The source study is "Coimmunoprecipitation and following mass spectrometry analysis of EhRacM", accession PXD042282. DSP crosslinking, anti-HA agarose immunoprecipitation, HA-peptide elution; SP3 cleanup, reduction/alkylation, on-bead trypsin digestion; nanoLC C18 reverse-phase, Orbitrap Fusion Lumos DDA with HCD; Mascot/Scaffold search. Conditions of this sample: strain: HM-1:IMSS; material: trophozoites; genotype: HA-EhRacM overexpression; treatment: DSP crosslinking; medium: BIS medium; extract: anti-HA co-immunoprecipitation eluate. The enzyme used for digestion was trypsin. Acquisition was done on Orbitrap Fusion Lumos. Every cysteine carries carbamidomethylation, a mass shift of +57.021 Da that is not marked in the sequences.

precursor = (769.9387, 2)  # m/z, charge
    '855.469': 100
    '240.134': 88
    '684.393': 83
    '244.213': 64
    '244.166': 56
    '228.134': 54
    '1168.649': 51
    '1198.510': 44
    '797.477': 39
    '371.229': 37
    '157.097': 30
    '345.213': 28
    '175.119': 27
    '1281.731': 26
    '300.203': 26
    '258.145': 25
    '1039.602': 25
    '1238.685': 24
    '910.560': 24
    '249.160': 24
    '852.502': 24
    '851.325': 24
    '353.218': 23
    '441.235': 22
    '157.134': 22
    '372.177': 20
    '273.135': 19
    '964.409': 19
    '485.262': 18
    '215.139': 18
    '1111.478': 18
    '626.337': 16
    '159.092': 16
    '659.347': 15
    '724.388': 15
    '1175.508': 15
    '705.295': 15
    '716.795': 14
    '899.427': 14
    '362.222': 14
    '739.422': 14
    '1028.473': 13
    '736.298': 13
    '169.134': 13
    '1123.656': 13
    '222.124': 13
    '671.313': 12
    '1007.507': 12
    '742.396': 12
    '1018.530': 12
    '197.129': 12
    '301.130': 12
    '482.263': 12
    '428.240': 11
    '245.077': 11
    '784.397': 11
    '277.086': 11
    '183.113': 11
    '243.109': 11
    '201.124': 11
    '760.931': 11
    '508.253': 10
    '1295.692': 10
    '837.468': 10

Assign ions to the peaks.
244.166 y2 +PK, 345.213 y3 +T, 684.393 y6 +PEI, 797.477 y7 +I, 910.560 y8 +I, 1039.602 y9 +E, 1168.649 y10 +E, 1281.731 y11 +I, 258.145 b2 +EK, 371.229 b3 +I, 742.396 b6 +EEI, 428.240 b7++ +I, 240.134 b2-H2O, 353.218 b3-H2O, 482.263 b4-H2O, 724.388 b6-H2O, 837.468 b7-H2O, 760.931 p-H2O++, 197.129 internal IT-H2O, 215.139 internal IT, 372.177 internal IEE, 441.235 internal PEIT, 485.262 internal IEEI

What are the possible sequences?
EKIEEIIPEITPK (confidence 99%)
Likely co-fragmented peptide: GVAISFIDTDEDEK (2+, m/z 769.86): 157.097 b2, 228.134 b3, 736.298 y6, 851.325 y7, 964.409 y8, 1111.478 y9, 1198.510 y10